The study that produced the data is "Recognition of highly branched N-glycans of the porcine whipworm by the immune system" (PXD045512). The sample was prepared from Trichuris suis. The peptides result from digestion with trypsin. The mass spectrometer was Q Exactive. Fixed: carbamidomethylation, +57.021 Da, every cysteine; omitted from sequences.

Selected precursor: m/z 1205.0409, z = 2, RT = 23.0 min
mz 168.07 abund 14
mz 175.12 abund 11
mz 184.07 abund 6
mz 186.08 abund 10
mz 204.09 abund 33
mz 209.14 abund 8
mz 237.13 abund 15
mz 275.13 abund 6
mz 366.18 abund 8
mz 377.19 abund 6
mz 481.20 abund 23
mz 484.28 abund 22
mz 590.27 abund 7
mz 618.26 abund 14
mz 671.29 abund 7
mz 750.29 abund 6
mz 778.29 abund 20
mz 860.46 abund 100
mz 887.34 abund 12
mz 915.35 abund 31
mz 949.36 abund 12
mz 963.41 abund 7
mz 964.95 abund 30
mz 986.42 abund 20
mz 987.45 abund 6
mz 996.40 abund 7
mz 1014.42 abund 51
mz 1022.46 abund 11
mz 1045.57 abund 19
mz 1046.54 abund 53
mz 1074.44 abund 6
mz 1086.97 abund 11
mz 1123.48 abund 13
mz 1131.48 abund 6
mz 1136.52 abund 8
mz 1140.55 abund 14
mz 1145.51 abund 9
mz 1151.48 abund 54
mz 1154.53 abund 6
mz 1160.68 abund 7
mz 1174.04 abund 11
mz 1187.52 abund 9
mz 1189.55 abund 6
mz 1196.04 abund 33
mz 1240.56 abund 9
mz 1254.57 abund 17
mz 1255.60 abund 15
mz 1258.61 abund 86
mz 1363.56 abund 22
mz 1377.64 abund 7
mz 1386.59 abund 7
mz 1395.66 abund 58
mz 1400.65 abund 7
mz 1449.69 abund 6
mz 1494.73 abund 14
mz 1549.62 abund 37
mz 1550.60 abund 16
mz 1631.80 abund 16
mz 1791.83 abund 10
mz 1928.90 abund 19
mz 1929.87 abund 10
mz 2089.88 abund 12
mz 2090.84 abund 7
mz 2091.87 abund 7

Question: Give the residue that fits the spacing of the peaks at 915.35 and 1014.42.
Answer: Gap: 99.07 | Match: valine (V) | Residue mass: 99.07

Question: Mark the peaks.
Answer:
- 484.28: y(5)
- 860.46: y(8) +GYR
- 1046.54: y(10) +AD
- 1258.61: y(12) +PD
- 1395.66: y(13) +H
- 1494.73: y(14) +V
- 1631.80: y(15) +H
- 1791.83: y(16) +C
- 964.95: y(17) 2+ +H
- 1022.46: y(18) 2+ +D
- 1086.97: y(19) 2+ +E
- 1136.52: y(20) 2+ +V
- 237.13: b(2) +HV
- 366.18: b(3) +E
- 481.20: b(4) +D
- 618.26: b(5) +H
- 778.29: b(6) +C
- 915.35: b(7) +H
- 1014.42: b(8) +V
- 1151.48: b(9) +H
- 1363.56: b(11) +PD
- 1549.62: b(13) +AD
- 963.41: b(16) 2+ +GYR
- 1145.51: b(20) 2+
- 209.14: a(2)
- 590.27: a(5)
- 986.42: a(8)
- 1123.48: a(9)
- 1196.04: p-H2O 2+
- 377.19: GYR internal

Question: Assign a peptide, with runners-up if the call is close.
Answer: HVEDHCHVHPDADGYRPPVAT
Probability: 99%